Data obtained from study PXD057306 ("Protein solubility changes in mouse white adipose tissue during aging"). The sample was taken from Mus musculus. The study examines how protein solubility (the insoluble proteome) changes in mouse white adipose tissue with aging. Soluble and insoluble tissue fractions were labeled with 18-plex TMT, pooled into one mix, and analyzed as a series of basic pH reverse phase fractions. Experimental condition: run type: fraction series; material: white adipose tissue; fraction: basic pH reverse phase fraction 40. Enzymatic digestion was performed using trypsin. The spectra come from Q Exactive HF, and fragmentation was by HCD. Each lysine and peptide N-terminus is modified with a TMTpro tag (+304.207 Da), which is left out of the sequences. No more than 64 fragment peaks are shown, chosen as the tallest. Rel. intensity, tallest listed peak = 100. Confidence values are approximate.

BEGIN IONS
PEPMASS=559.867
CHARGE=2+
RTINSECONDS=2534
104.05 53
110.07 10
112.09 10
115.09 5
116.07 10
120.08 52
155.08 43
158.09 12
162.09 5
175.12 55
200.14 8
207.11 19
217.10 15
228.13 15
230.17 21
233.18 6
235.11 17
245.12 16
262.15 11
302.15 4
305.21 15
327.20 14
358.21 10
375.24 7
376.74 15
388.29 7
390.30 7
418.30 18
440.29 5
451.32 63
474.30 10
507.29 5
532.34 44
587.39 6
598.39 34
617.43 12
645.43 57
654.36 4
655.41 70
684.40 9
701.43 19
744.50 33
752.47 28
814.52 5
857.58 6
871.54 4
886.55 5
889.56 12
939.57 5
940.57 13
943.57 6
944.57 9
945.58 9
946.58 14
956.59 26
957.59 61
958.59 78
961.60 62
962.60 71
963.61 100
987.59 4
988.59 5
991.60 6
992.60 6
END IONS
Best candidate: INIVLSR
Match confidence: weak
Other possibilities: LNLVLSR (weak)
Assignments, assuming the first: {"b3": 645.43, "y1": 175.12, "b2": 532.34, "b4": 744.50, "y6": 701.43, "b1": 418.30, "y2-17": 245.12, "tag ion": 305.21, "internal NIV": 327.20, "y1-17": 158.09, "a3": 617.43, "y2": 262.15, "imm(R-17)": 112.09, "y4": 474.30, "y3-17": 358.21, "y6-17": 684.40, "y3": 375.24, "a1": 390.30, "y5": 587.39, "b5": 857.58, "internal NIVL": 440.29}